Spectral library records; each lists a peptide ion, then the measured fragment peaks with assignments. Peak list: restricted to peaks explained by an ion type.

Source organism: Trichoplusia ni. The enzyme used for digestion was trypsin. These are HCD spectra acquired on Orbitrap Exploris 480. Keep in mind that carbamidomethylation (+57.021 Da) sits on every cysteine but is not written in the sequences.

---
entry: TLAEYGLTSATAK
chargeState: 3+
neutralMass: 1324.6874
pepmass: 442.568
ions:
  129.102: 20.8  # y1-H2O
  130.087: 23.4  # y1-NH3
  136.076: 64.1  # immonium Y
  147.113: 39.6  # y1
  187.144: 100.0  # a2
  215.139: 28.6  # b2
  218.150: 26.6  # y2
  289.661: 12.1  # y6^2
  319.198: 15.3  # y3
  350.135: 14.6  # EYG internal
  477.267: 36.1  # y5
  578.317: 56.7  # y6
  617.293: 17.8  # b6-H2O
  730.415: 21.2  # y8-H2O
Chance of being right: 99%

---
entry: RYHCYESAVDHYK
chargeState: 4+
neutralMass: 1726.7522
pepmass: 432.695
ions:
  129.102: 22.6  # y1-H2O
  130.086: 18.0  # y1-NH3
  133.043: 49.1  # immonium C(cam)
  136.076: 100.0  # immonium Y
  147.113: 18.5  # y1
  220.114: 7.9  # b3-H2O^2
  224.121: 10.9  # y3^2
  229.119: 31.1  # b3^2
  253.093: 61.3  # DH internal
  265.118: 13.5  # YE-CO internal
  273.136: 13.4  # YH-CO internal
  281.635: 7.5  # y4^2
  292.177: 12.9  # a2
  293.113: 8.9  # YE internal
  296.106: 34.3  # CY-CO internal
  301.130: 26.8  # YH internal
  309.134: 60.9  # b4^2
  310.176: 40.6  # y2
  320.172: 29.3  # b2
  324.101: 7.7  # CY internal
  331.168: 10.6  # y5^2
  352.162: 16.6  # VDH internal
  390.665: 41.7  # b5^2
  416.157: 31.1  # DHY internal
  429.236: 20.7  # a3
  447.235: 37.3  # y3
  455.186: 76.6  # b6^2
  457.230: 69.4  # b3
  465.719: 10.3  # y8-H2O^2
  489.697: 89.3  # b7-H2O^2
  498.703: 83.2  # b7^2
  515.226: 8.3  # VDHY internal
  525.216: 21.4  # b8-H2O^2
  534.224: 12.1  # b8^2
  544.251: 12.1  # y4-H2O
  562.261: 63.4  # y4
  617.260: 35.5  # b4
  641.267: 6.8  # b10^2
  643.317: 7.2  # y5-H2O
  661.330: 31.6  # y5
  732.369: 12.8  # y6
  780.325: 9.8  # b5
  819.397: 12.5  # y7
  948.444: 9.5  # y8
  996.396: 7.1  # b7
Chance of being right: 99%

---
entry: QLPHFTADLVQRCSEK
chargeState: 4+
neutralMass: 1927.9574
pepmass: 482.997
ions:
  120.081: 100.0  # immonium F
  129.102: 55.2  # y1-H2O
  130.086: 44.0  # y1-NH3
  147.113: 45.0  # y1
  207.124: 31.7  # PH-CO internal
  214.154: 30.5  # a2
  224.139: 23.8  # b2-H2O
  229.629: 24.1  # b4-H2O^2
  235.119: 72.2  # PH internal
  285.136: 14.1  # HF internal
  404.191: 28.1  # y6^2
  446.720: 22.4  # b8-H2O^2
  453.725: 40.0  # y7^2
  458.249: 37.1  # b4-H2O
  459.236: 16.6  # b4-NH3
  478.495: 18.2  # parent-H2O^4
  478.745: 18.4  # parent-H2O^4 iso1
  510.268: 38.7  # y8^2
  510.769: 39.1  # y8^2 iso1
  530.927: 54.8  # y13^3
  563.278: 34.6  # y14^3
  567.781: 37.4  # y9^2
  603.301: 46.6  # y10^2
  653.825: 66.4  # y11^2
  669.300: 14.5  # PHFTAD internal
  679.318: 17.4  # y5
  727.358: 79.5  # y12^2
  790.356: 17.3  # y6-NH3
  795.893: 15.4  # y13^2
  807.377: 46.1  # y6
  893.413: 22.5  # b8-NH3
  906.443: 32.5  # y7
Chance of being right: 99%

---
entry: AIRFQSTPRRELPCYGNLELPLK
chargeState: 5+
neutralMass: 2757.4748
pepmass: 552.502
ions:
  129.102: 8.1  # y1-H2O
  130.086: 7.5  # y1-NH3
  136.076: 17.6  # immonium Y
  147.113: 18.5  # y1
  157.133: 9.3  # a2
  179.128: 6.0  # y3^2
  183.149: 15.5  # LP-CO internal
  211.144: 13.5  # LP internal
  215.138: 2.5  # EL-CO internal
  243.134: 2.9  # EL internal
  260.196: 10.1  # y2
  339.238: 2.3  # y3-H2O
  357.249: 48.0  # y3
  470.333: 23.9  # y4
  485.943: 2.4  # b12^3
  571.638: 23.4  # b14^3
  581.366: 6.2  # y5-H2O
  599.376: 13.7  # y5
  607.350: 2.7  # b10^2
  625.992: 8.2  # b15^3
  626.327: 10.7  # b15^3 iso1
  645.000: 26.5  # b16^3
  683.014: 100.0  # b17^3
  712.460: 3.8  # y6
  719.899: 3.9  # b12-NH3^2
  720.400: 5.0  # b12-NH3^2 iso1
  720.709: 16.5  # b18^3
  763.723: 26.9  # b19^3
  848.443: 4.4  # b14-NH3^2
  958.484: 1.8  # b16-NH3^2
  1015.498: 2.2  # b17-NH3^2
  1024.014: 3.8  # b17^2
Chance of being right: 99%

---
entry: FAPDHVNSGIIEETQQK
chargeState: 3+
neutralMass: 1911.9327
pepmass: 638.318
ions:
  120.081: 100.0  # immonium F
  129.102: 14.5  # y1-H2O
  130.086: 8.5  # y1-NH3
  191.118: 43.0  # a2
  219.113: 20.0  # b2
  257.160: 12.0  # y2-H2O
  258.145: 12.8  # y2-NH3
  275.172: 11.3  # y2
  350.147: 15.9  # PDH internal
  385.219: 10.1  # y3-H2O
  449.212: 8.9  # PDHV internal
  504.274: 14.7  # y4
  615.309: 13.4  # y5-H2O
  633.321: 19.9  # y5
  744.350: 8.3  # y6-H2O
  762.361: 43.6  # y6
  839.417: 11.4  # y15-NH3^2
  847.917: 9.7  # y15^2
  875.448: 29.9  # y7
  925.417: 18.4  # b9
  1038.498: 26.3  # b10
  1246.639: 10.4  # y11
Chance of being right: 99%

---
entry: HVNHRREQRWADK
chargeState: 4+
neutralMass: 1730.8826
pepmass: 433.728
ions:
  129.102: 25.3  # y1-H2O
  130.086: 25.6  # y1-NH3
  147.113: 18.5  # y1
  159.092: 6.5  # immonium W
  209.139: 22.3  # a2
  237.134: 10.8  # b2
  262.140: 4.0  # y2
  405.218: 4.3  # b9^3
  429.225: 32.1  # parent-H2O^4
  429.472: 100.0  # parent-NH3^4
  429.722: 65.9  # parent-NH3^4 iso1
  499.259: 7.8  # y11^3
  499.594: 10.0  # y11^3 iso1
  532.281: 37.6  # y12^3
Chance of being right: 99%